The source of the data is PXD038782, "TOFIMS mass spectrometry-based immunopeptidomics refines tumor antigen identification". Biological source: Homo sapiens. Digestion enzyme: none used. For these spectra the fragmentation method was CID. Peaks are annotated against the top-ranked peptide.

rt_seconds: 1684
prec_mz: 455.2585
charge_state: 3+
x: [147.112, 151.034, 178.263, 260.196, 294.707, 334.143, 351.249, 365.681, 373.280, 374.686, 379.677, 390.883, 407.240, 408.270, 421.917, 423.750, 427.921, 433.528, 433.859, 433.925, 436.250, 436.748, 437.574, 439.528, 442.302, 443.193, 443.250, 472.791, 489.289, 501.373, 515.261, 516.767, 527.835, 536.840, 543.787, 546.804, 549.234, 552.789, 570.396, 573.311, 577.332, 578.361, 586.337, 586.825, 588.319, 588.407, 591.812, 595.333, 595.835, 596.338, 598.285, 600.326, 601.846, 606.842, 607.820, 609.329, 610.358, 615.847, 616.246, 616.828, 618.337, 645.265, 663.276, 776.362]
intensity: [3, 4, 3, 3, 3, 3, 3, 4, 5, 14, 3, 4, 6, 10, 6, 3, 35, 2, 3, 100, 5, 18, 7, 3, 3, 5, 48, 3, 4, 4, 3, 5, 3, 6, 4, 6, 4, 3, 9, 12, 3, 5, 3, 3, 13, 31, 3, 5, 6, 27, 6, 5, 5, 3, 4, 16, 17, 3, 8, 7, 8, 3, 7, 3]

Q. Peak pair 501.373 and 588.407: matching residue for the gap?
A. The spacing comes out at 87.034. That corresponds to serine (S), residue mass 87.032.

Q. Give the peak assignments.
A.
- y1, 147.112
- y2, 260.196
- y5++, 294.707
- y6++, 351.249
- y3, 373.280
- b7-H2O++, 379.677
- y10+++, 407.240
- y7++, 408.270
- parent-CH4SO+++, 433.925
- y11+++, 436.250
- internal ISKL, 442.302
- y8++, 472.791
- y4, 501.373
- y9-H2O++, 527.835
- y9++, 536.840
- b10-H2O++, 543.787
- b5, 549.234
- b10++, 552.789
- y5-H2O, 570.396
- y10-CH4SO++, 578.361
- y5, 588.407
- b11-H2O++, 600.326
- y10-NH3++, 601.846
- b11++, 609.329
- y10++, 610.358
- b6-H2O, 645.265
- b6, 663.276
- b7, 776.362

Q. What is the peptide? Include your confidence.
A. {"GSM[+15.9949]KENISKLLK": "almost certain, 99%"}